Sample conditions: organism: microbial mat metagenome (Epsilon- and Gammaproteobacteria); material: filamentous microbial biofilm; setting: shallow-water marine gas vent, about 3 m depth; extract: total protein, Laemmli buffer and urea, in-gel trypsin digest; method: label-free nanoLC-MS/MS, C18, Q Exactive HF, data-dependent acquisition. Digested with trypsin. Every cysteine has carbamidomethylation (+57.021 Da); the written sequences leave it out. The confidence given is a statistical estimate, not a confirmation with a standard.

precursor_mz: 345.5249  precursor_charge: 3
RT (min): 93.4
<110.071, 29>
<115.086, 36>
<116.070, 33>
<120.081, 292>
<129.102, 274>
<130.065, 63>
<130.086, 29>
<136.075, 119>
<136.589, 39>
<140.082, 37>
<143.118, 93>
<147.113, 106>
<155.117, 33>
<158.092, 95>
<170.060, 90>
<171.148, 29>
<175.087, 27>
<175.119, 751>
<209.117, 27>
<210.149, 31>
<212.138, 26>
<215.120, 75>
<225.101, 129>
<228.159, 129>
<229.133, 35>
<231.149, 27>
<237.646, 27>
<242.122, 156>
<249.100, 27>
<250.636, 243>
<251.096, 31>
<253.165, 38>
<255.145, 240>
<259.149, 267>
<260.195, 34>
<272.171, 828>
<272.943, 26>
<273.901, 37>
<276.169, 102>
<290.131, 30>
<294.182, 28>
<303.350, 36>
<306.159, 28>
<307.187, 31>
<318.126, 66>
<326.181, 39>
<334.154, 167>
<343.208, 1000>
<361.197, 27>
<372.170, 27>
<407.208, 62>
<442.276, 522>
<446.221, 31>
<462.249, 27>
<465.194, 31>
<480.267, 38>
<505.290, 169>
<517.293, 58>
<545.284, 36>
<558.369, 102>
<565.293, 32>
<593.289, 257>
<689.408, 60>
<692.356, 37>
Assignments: 120.08 is Imm-F, 136.59 is y2²⁺, 158.09 is y1-NH3, 175.12 is y1, 255.15 is y2-NH3, 272.17 is y2, 276.17 is b2, 290.13 is internal WM-CO, 306.16 is internal FW-CO, 318.13 is internal WM, 326.18 is y3-NH3, 334.15 is internal FW, 343.21 is y3, 442.28 is y4, 462.25 is b3, 465.19 is internal FWM, 565.29 is a4, 593.29 is b4, 692.36 is b5
Potential peptides:
1. KFWMVAPR, probability 99%
Elemental formula: C50H75N13O9S | Calculated mass: 1033.5531 Da | Mass error: -0.3 ppm | Matched intensity: 60% | Backbone bonds with an ion: 6 of 7 | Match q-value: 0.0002 | Residues the ladder does not order: K1-F2